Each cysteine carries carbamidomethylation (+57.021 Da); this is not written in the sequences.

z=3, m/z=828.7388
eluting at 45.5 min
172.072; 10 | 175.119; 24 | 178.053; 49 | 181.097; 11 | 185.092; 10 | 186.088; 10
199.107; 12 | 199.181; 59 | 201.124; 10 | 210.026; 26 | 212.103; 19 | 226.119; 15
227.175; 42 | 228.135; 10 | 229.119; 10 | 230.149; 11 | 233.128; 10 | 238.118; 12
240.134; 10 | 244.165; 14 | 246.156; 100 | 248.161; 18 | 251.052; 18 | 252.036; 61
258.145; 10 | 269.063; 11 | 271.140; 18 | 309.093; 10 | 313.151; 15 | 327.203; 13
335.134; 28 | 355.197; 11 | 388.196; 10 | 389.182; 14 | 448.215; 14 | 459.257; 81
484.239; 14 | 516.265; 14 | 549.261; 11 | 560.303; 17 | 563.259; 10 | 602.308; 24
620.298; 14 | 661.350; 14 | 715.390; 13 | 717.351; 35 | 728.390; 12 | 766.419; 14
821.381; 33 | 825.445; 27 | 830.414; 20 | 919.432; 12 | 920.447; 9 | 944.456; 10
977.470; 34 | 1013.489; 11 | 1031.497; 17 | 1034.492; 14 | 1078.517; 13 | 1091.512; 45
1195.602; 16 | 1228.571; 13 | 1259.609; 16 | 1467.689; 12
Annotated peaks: 248.161 y2 +TK, 459.257 y4 +PN, 560.303 y5 +T, 661.350 y6 +T, 821.381 y7 +C, 920.447 y8 +V, 977.470 y9 +G, 1078.517 y10 +T, 602.308 b5, 715.390 b6 +L, 830.414 b7 +D, 944.456 b8 +N, 1031.497 b9 +S, 1259.609 b11 +LD, 230.149 y2-H2O, 766.419 b7-CH4SO, 1195.602 b11-CH4SO, 240.134 int(TGV-H2O), 258.145 int(TGV), 313.151 int(TPN)
Peptide call: RINAM(ox)LDNSLDFTGVCTTPNTK
Probability correct: 0.99
Other contenders: -
Chemical formula: C103H170N30O37S2
Calculated monoisotopic mass: 2483.1785 Da
Precursor error: +6.5 ppm
Bonds covered: 14 of 21
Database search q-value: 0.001
Measured neutral mass: 2483.195 Da
Residues whose order the peaks leave open: R1-M5, L10-D11, P19-N20, T21-K22

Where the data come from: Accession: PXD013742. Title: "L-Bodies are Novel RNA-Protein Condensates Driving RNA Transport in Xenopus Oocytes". The sample originates from Xenopus laevis. The digest was prepared with trypsin. Instrument for these spectra: Q Exactive.